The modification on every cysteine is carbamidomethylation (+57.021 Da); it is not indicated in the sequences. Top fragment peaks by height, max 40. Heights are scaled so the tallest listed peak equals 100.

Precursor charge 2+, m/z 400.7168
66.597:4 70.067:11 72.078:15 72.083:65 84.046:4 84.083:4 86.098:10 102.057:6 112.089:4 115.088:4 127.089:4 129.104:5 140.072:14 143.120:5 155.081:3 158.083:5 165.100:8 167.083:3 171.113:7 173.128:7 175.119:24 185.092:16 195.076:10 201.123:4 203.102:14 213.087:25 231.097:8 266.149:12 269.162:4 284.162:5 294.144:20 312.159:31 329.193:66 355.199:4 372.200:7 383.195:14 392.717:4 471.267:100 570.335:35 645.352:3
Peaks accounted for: 70.07 is immonium P | 72.08 is immonium V | 102.06 is a(1) | 155.08 is internal-PG | 171.11 is internal-VA | 173.13 is internal-TV-CO | 175.12 is y(1) | 201.12 is internal-TV | 203.10 is a(2) | 213.09 is b(2)-H2O | 231.10 is b(2) | 312.16 is b(3)-H2O | 329.19 is y(3) | 383.20 is b(4)-H2O | 471.27 is y(5) | 570.34 is y(6)
Top candidate: ETVAAPGR - 98%
Modifications: none; Calculated monoisotopic mass: 799.4188 Da; From protein: Microtubule-associated protein 6 (Map6, Q7TSJ2); Location: 90-97; Order taken from the database: E1-T2, P6-G7

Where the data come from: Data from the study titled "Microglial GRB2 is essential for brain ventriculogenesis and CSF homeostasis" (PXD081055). Taxonomy: Mus musculus. Conditions of this sample: material: whole brain; genotype: microglia-specific Grb2 knockout (Cx3cr1-Cre Grb2 fl/fl); health: hydrocephalus. Proteolysis: trypsin. Acquired on Q Exactive Plus with HCD.